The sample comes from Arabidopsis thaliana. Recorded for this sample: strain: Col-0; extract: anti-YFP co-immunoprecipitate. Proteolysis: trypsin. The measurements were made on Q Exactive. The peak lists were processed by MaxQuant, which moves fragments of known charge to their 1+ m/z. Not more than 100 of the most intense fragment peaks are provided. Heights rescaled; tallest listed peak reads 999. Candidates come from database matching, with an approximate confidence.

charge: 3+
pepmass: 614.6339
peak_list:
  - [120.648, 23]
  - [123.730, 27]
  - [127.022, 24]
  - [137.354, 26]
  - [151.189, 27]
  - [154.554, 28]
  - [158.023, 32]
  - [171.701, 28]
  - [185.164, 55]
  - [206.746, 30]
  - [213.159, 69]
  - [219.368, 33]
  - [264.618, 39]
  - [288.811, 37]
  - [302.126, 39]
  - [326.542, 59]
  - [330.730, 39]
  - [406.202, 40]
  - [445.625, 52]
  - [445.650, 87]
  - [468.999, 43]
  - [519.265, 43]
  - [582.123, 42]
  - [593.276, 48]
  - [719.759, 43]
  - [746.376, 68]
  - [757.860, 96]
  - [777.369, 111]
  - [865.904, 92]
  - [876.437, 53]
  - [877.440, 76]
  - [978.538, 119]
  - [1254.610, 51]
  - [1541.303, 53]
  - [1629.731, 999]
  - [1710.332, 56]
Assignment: IVDTVEGDHVLETDSGR (confidence 90%)
Elemental formula: C76H124N22O31
Calculated mass: 1840.8803 Da
Precursor mass error: -0.2 ppm
Explained intensity: 51%
Bond coverage: 5 of 16
Observed mass: 1840.880 Da
Peak identities:
mz,ion
777.369,y7
876.437,y8 +V
593.276,y11^2 +GDH
757.860,y14^2 +TVE
1629.731,y15 +D
213.159,b2 +IV
185.164,a2